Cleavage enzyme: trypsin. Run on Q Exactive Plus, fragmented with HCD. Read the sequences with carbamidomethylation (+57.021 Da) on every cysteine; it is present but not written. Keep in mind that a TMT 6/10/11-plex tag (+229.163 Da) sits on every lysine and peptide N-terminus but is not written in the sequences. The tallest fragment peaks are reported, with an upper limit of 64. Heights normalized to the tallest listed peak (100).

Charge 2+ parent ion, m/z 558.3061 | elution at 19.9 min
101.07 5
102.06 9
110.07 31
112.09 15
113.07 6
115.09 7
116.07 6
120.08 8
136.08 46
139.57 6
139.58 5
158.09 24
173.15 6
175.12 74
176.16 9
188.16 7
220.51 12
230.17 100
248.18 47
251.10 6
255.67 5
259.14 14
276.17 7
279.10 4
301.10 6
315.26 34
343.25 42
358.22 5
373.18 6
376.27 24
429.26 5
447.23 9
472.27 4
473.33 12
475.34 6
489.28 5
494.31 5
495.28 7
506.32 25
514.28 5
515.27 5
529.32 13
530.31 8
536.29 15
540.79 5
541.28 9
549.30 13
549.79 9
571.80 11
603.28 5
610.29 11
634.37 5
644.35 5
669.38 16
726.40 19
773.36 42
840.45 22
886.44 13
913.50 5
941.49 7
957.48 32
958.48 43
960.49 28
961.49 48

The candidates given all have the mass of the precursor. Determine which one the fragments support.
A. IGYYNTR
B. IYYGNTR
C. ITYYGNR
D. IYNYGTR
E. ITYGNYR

Option: B; peptide: IYYGNTR. Ion types: b and y; matched: 7 for A, 11 for B, 4 for C, 8 for D and 4 for E.

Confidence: 0.99
Ion assignments:
230.17,tag ion
175.12,y1
136.08,immonium Y
343.25,b1
773.36,y6
315.26,a1
506.32,b2
158.09,y1-NH3
840.45,b5
726.40,b4
669.38,b3
112.09,immonium R-NH3
259.14,y2-NH3
549.30,parent-H2O^2
610.29,y5
447.23,y4
549.79,parent-NH3^2
276.17,y2
941.49,b6
373.18,y3-NH3
913.50,a6